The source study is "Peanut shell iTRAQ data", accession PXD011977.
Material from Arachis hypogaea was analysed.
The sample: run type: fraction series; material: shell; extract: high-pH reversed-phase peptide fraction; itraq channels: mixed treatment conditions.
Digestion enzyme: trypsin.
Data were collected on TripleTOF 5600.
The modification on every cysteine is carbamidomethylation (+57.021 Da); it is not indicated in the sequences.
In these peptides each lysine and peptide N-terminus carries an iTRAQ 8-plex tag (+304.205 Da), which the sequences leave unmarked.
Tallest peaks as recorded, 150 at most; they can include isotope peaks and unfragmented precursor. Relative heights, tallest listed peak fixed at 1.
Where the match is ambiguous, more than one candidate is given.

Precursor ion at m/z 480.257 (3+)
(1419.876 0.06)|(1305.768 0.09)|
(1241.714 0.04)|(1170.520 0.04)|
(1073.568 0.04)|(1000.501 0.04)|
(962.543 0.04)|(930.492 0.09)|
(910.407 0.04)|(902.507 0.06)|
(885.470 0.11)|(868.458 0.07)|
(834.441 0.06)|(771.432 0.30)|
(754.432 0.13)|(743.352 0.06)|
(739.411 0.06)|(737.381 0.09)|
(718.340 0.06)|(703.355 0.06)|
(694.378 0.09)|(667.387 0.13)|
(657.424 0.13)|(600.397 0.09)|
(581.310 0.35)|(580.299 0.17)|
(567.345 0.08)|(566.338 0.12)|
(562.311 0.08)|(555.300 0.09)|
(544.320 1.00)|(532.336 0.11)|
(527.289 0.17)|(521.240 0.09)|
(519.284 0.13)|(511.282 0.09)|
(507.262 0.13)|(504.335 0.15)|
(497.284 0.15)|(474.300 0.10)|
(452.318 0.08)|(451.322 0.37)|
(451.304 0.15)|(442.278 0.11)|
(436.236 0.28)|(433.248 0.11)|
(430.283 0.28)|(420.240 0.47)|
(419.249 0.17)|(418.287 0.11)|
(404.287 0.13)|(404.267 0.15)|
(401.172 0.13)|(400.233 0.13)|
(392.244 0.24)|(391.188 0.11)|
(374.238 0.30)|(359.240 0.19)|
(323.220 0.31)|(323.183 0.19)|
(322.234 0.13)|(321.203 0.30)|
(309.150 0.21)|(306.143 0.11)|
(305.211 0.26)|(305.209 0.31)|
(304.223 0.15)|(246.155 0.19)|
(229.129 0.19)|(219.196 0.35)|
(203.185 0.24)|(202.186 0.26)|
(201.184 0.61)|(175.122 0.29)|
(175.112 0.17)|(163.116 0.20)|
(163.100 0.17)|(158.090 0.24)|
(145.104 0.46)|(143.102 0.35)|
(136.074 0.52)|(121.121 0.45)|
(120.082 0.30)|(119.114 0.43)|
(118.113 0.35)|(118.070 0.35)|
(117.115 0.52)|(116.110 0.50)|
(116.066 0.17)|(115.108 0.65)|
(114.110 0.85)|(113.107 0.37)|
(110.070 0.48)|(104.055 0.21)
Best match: DTM(ox)NINALAR [99%]
Modified residues: oxidation on M3 | Formula: C52[13C]7H103N18[15N]O20S | Monoisotopic mass: 1437.7553 Da | Backbone bonds with an ion: 8 of 9 | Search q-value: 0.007 | Neutral mass: 1437.749 Da | Stretches of unproven order: T2-M3
Identified fragments:
y5: 544.320
tag reporter: 114.110
tag reporter: 115.108
tag reporter: 117.115
tag reporter: 116.110
b1: 420.240
tag reporter: 121.121
tag reporter: 119.114
tag reporter: 113.107
tag reporter: 118.113
y7: 771.432
y1: 175.122
y4: 430.283
intact tag: 305.211
a1: 392.244
y1-NH3: 158.090
imm M: 104.055
y2-NH3: 229.129
y3: 359.240
y2: 246.155
y5-NH3: 527.289
y7-NH3: 754.432
y6: 657.424